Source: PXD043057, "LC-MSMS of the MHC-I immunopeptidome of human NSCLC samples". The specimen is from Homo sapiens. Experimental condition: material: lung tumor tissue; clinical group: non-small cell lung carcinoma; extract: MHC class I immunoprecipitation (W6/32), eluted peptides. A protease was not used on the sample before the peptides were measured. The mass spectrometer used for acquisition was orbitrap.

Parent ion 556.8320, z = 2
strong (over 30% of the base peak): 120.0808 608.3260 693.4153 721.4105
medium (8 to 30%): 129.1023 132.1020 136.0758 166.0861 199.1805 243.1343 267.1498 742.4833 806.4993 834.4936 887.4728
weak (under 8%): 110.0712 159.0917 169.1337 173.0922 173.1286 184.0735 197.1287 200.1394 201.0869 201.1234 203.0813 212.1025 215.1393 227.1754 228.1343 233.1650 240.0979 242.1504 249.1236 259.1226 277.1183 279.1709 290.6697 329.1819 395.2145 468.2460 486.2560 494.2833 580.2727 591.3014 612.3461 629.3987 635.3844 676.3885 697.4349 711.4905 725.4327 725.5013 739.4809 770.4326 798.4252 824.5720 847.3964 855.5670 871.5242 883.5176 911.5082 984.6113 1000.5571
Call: TRHVNILLF, 0.99
Modifications: none
Elemental formula: C52H85N15O12
Cleavages seen: 6 of 8
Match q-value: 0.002
Neutral mass: 1111.649 Da
What each peak is: immonium H (110.0712), immonium F (120.0808), y1 (166.0861), int. IL-28 (199.1805), int. NI-28 (200.1394), int. IL (227.1754), int. NI (228.1343), y2 (279.1709), b3 (395.2145), b4 (494.2833), b5-17 (591.3014), b5 (608.3260), a6 (693.4153), b6 (721.4105), a7 (806.4993), b7 (834.4936)